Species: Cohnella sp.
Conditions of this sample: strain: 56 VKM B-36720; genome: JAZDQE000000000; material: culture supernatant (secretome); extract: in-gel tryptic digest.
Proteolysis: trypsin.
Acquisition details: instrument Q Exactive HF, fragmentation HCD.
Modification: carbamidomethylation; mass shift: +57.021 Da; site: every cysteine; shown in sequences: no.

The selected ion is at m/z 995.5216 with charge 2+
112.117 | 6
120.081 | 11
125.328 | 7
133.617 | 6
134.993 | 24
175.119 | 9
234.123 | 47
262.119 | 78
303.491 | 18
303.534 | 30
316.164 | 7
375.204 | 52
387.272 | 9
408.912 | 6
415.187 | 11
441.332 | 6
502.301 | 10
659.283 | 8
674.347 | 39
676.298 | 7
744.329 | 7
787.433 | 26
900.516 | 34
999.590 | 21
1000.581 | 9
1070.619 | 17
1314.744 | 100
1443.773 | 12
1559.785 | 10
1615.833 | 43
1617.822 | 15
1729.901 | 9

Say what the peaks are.
175.12 (y1 +R), 387.27 (y3 +IV), 502.30 (y4 +D), 674.35 (y6 +GD), 787.43 (y7 +L), 900.52 (y8 +L), 999.59 (y9 +V), 1070.62 (y10 +A), 1314.74 (y12 +PF), 1443.77 (y13 +E), 1615.83 (y15 +GD), 262.12 (b2 +NF), 375.20 (b3 +I), 676.30 (b6 +GDE), 234.12 (a2), 316.16 (int(PFA)), 120.08 (Imm-F)

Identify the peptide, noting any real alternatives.
NFIGDEPFAVLLGDDIVR [high, 99%]